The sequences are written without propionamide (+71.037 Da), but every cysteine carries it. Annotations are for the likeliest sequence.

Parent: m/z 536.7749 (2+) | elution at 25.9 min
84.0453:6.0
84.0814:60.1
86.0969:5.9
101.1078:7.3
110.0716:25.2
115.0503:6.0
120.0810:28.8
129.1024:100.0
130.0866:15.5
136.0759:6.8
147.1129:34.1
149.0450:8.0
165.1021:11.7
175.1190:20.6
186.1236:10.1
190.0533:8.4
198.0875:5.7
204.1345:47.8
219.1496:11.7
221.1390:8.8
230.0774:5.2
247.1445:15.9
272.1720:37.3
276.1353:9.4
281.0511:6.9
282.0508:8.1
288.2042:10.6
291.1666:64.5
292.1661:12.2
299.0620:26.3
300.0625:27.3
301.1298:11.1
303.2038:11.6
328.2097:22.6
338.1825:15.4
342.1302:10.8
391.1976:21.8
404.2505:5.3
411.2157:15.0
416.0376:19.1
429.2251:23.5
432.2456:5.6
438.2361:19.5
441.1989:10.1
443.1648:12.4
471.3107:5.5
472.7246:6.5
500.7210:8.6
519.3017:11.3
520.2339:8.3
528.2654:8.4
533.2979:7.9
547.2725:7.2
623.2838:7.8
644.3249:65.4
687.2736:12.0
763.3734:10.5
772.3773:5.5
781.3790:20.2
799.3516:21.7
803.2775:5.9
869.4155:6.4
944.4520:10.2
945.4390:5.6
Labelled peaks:
84.0453,imm(E-H2O)
84.0814,imm(K-NH3)
101.1078,a1
110.0716,imm(H)
129.1024,y1-H2O
130.0866,y1-NH3
136.0759,imm(Y)
147.1129,y1
186.1236,y2-H2O
204.1345,y2
292.1661,b2
303.2038,y3
342.1302,internal PDE
391.1976,y7(2+)
411.2157,b3-H2O
429.2251,b3
432.2456,y4
441.1989,internal PDEV
472.7246,y8(2+)
528.2654,precursor-NH3(2+)
547.2725,y5
644.3249,y6
763.3734,y7-H2O
781.3790,y7
869.4155,b7
944.4520,y8
Best hit: KYHPDEVGK
Confidence: 99%
Mods: none | Theoretical neutral mass: 1071.5349 Da | Mass error: +0.3 ppm | Protein: Serrate RNA effector molecule homolog (SRRT, Q9BXP5) | Location: 200-208 | Observed mass: 1071.535 Da | Specificity: one end was not made by the enzyme | Order not fixed by the main ion series: none

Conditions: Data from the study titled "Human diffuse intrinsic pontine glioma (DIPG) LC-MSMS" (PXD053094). Species: Homo sapiens. Recorded for this sample: material: anti-Flag immunoprecipitate from whole-cell lysate; extract: Flag affinity pull-down, SDS-PAGE gel bands. Digestion enzyme: trypsin. For these measurements the instrument was Q Exactive HF and fragmentation was done by HCD.